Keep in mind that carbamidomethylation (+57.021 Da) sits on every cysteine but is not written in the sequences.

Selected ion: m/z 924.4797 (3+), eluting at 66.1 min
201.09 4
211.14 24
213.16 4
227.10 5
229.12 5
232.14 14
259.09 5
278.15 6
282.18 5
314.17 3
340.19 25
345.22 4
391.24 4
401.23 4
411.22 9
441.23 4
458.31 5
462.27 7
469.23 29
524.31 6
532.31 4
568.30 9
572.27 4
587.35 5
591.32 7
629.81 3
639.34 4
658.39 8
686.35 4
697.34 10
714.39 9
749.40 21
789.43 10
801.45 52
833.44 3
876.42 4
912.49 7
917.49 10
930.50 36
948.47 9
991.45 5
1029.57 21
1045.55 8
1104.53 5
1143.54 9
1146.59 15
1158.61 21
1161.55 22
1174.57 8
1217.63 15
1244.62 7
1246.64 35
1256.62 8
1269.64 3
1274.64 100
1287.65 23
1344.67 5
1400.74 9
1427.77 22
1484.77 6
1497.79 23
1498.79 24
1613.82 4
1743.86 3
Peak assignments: 278.15 [y2], 391.24 [y3], 462.27 [y4], 591.32 [y5], 801.45 [y7], 401.23 [y7++], 930.50 [y8], 1029.57 [y9], 1158.61 [y10], 1287.65 [y11], 1400.74 [y12], 1497.79 [y13], 749.40 [y13++], 1244.62 [y21++], 1161.55 [b10], 1274.64 [b11], 686.35 [b12++], 1484.77 [b13], 1613.82 [b14], 912.49 [y8-H2O], 1269.64 [y11-H2O], 1143.54 [b10-H2O], 572.27 [b10-H2O++], 1256.62 [b11-H2O], 1246.64 [a11], 201.09 [int(EA)], 211.14 [int(IP)], 227.10 [int(EP)], 229.12 [int(LD)], 259.09 [int(EE)], 314.17 [int(IEA)], 340.19 [int(PLE)], 411.22 [int(PIEA)], 469.23 [int(PLEE)], 524.31 [int(PIEAI)], 568.30 [int(PLEEV)], 697.34 [int(PLEEVE)], 1498.79 [y13 isotope]
Proposed peptide: GLLDFQDRESIPLEEVEPIEAIMK (confidence 99%)
Modified residues: none
Chemical formula: C123H199N29O41S
Error: +2.7 ppm
Intensity explained: 76%
Organism: Synechocystis sp.
Measured neutral mass: 2770.417 Da
Residues whose order the peaks leave open: G1-L3, D4-S10, P18-I19, M23-K24

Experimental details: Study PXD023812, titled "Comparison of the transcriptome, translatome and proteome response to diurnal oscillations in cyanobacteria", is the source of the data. Origin (species): Synechocystis sp. PCC 6803 substr. GT-I. Recorded for this sample: strain: PCC 6803 substrain GT-I; material: cells; medium: BG-11; setting: turbidostat photobioreactor, artificial day-night light regime, 7% CO2. The proteins underwent trypsin digestion. MS/MS on Q Exactive HF, fragmentation by HCD.